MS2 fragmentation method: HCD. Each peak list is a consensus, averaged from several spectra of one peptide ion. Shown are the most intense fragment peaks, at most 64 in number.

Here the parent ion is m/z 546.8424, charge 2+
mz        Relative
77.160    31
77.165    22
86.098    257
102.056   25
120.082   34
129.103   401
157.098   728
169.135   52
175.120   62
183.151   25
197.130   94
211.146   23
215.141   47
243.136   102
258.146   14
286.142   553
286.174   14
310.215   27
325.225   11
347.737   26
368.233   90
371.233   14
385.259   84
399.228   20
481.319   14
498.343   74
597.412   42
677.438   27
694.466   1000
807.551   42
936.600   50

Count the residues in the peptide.
Residues: 9.

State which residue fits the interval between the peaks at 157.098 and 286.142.
Peak-to-peak difference 129.044; matches glutamate (E), residue mass 129.043.

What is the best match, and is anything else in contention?
1. [Carbamyl]-IEIPVLPLR: confident

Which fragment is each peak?
L/I immonium: 86.098
E immonium: 102.056
a1: 129.103
b1: 157.098
int PV-28: 169.135
y1: 175.120
int IP-28: 183.151
int PV: 197.130
int IP: 211.146
int EI-28: 215.141
int EI: 243.136
a2: 258.146
b2: 286.142
int IPV: 310.215
y6^2+: 347.737
y3-17: 368.233
a3: 371.233
y3: 385.259
b3: 399.228
y4-17: 481.319
y4: 498.343
y5: 597.412
y6-17: 677.438
y6: 694.466
y7: 807.551
y8: 936.600